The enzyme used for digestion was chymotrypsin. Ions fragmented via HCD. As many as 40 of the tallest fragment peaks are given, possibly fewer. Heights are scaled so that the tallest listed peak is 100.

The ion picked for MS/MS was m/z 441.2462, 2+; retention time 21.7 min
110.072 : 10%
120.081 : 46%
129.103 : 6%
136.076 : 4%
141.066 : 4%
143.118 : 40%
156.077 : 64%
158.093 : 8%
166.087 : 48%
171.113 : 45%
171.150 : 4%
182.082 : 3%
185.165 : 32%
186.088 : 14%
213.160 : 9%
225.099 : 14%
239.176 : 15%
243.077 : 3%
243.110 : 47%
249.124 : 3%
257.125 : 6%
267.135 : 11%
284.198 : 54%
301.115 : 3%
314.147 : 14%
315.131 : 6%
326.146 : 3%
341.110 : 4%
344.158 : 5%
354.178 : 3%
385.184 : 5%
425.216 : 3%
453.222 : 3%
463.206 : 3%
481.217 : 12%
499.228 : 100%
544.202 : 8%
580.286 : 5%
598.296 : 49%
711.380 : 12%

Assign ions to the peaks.
156.077 (y1), 243.110 (y2), 314.147 (y3), 385.184 (y4), 499.228 (y6), 598.296 (y7), 711.380 (y8), 171.113 (b2), 284.198 (b3), 225.099 (y2-H2O), 481.217 (y6-H2O), 580.286 (y7-H2O), 143.118 (a2), 185.165 (LV-CO internal), 186.088 (GGA internal), 213.160 (LV internal), 257.125 (GGAA internal), 110.072 (imm. H)

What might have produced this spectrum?
GLLVGGAASH
Confidence in the match: 0.99